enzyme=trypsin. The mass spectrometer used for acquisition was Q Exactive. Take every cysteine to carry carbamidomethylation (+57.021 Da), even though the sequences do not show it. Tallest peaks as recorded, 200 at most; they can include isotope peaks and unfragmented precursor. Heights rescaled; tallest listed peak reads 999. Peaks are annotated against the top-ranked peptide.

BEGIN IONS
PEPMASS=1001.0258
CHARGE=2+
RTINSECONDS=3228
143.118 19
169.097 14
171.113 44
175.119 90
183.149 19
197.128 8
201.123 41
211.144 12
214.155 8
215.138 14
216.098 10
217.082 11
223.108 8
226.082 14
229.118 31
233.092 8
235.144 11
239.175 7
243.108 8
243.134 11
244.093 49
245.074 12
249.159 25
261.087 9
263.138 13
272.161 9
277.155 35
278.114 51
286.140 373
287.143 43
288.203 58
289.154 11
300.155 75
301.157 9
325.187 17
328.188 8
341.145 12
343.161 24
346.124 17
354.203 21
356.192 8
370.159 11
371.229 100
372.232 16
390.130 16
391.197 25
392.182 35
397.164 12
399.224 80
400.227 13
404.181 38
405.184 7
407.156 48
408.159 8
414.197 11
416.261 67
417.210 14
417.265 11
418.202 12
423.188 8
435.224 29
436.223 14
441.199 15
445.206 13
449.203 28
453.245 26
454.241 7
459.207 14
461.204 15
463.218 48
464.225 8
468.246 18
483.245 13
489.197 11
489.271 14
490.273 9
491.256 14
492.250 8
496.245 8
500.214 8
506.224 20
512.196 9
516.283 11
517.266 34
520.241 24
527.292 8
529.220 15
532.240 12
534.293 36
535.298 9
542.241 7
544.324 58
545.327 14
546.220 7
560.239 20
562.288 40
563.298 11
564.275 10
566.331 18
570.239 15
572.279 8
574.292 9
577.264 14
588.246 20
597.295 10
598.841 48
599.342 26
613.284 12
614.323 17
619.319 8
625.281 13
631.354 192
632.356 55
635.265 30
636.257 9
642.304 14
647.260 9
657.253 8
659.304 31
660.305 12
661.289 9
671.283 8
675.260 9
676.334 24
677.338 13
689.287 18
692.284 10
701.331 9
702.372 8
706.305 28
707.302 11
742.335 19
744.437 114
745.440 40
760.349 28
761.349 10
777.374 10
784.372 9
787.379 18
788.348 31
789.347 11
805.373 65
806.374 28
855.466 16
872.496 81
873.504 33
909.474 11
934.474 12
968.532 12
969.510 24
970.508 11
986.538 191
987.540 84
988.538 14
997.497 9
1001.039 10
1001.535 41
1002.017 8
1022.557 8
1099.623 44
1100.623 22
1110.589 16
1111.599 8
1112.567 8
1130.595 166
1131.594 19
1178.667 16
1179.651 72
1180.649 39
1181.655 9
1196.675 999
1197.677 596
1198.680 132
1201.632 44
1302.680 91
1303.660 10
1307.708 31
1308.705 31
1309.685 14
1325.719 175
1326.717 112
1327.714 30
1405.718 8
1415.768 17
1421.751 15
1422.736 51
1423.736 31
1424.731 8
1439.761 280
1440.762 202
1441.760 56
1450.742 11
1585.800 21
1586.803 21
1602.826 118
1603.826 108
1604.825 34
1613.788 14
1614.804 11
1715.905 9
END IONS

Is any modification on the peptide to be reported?
No, none.

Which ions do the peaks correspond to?
1196.675 -> y10, 1197.677 -> y10 M+1, 286.140 -> b3, 1439.761 -> y12, 1440.762 -> y12 M+1, 631.354 -> y5, 986.538 -> y8, 1325.719 -> y11, 1198.680 -> y10 M+2, 1602.826 -> y13, 744.437 -> y6, 1326.717 -> y11 M+1, 1603.826 -> y13 M+1, 371.229 -> a4, 175.119 -> y1, 987.540 -> y8 M+1, 872.496 -> y7, 399.224 -> b4, 300.155 -> internal ADL, 1179.651 -> y10-NH3, 416.261 -> y3, 805.373 -> b7, 288.203 -> y2, 544.324 -> y4, 1441.760 -> y12 M+2, 632.356 -> y5 M+1, 278.114 -> internal YN, 1422.736 -> y12-NH3, 244.093 -> internal NE, 407.156 -> internal YNE, 598.841 -> y10++, 463.218 -> internal ADLY, 1099.623 -> y9, 171.113 -> b2, 287.143 -> b3 M+1, 201.123 -> internal LS, 562.288 -> b5, 745.440 -> y6 M+1, 1180.649 -> y10-NH3 M+1, 534.293 -> a5, 392.182 -> internal DLY, 277.155 -> internal LY, 1604.825 -> y13 M+2, 873.504 -> y7 M+1, 1308.705 -> y11-H2O M+1, 659.304 -> b6-NH3, 1307.708 -> y11-H2O, 229.118 -> internal DL, 788.348 -> b7-NH3, 1423.736 -> y12-NH3 M+1, 1327.714 -> y11 M+2, 806.374 -> b7 M+1, 453.245 -> internal PINQ, 599.342 -> y10++ M+1, 249.159 -> internal LY-CO, 391.197 -> internal LYN, 676.334 -> b6, 969.510 -> y8-NH3, 520.241 -> internal LYNE, 1100.623 -> y9 M+1, 1586.803 -> b14 M+1, 1585.800 -> b14, 506.224 -> internal DLYN, 183.149 -> internal PI-CO, 143.118 -> a2, 566.331 -> internal PINQL, 325.187 -> internal PIN, 614.323 -> y5-NH3, 372.232 -> a4 M+1, 1178.667 -> y10-H2O, 855.466 -> y7-NH3, 1421.751 -> y12-H2O, 988.538 -> y8 M+2, 545.327 -> y4 M+1, 226.082 -> internal NE-H2O, 677.338 -> b6 M+1, 400.227 -> b4 M+1, 211.144 -> internal PI, 341.145 -> internal NEP, 968.532 -> y8-H2O, 660.305 -> b6-NH3 M+1, 789.347 -> b7-NH3 M+1, 417.265 -> y3 M+1, 970.508 -> y8-NH3 M+1, 216.098 -> internal SQ, 777.374 -> a7, 535.298 -> a5 M+1, 1715.905 -> y14, 301.157 -> internal ADL M+1, 1181.655 -> y10-NH3 M+2, 997.497 -> b9-H2O, 243.108 -> internal NQ, 356.192 -> internal INQ, 464.225 -> internal ADLY M+1, 408.159 -> internal YNE M+1, 1424.731 -> y12-NH3 M+2, 527.292 -> y4-NH3

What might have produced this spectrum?
#1 VADLYNEPINQLSQQLR 99%